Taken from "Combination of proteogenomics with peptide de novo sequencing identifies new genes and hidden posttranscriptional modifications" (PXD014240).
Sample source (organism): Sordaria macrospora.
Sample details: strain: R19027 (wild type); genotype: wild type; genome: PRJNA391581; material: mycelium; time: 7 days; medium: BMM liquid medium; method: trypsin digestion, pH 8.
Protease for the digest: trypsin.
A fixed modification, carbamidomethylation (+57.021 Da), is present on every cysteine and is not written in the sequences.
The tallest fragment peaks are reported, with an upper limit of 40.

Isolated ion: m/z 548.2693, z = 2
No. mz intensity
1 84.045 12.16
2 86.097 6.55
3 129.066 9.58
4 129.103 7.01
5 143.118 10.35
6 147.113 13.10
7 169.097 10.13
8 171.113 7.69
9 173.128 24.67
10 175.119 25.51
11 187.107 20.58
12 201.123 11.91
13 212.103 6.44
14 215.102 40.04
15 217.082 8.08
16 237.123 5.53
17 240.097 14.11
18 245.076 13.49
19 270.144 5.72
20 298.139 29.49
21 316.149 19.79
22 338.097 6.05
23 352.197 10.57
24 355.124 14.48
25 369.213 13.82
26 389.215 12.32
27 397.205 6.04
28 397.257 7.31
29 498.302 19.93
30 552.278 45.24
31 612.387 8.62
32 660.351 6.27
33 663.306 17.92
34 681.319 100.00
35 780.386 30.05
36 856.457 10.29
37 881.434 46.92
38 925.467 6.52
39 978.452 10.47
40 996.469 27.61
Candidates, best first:
* VDTVEYVDR (secure, 99%)
Chemical formula: C47H74N12O18
Calculated monoisotopic mass: 1094.5244 Da
Precursor error: -0.3 ppm
Explained intensity: 70%
Species: Sordaria macrospora
Labelled peaks:
ion	m/z
immonium E-H2O	84.045
int TV-CO	173.128
y1	175.119
a2	187.107
int TV	201.123
b2	215.102
int DT	217.082
b3-H2O	298.139
b3	316.149
y3	389.215
b4-H2O	397.205
y4	552.278
y5-H2O	663.306
y5	681.319
y6	780.386
y7	881.434
y8-H2O	978.452
y8	996.469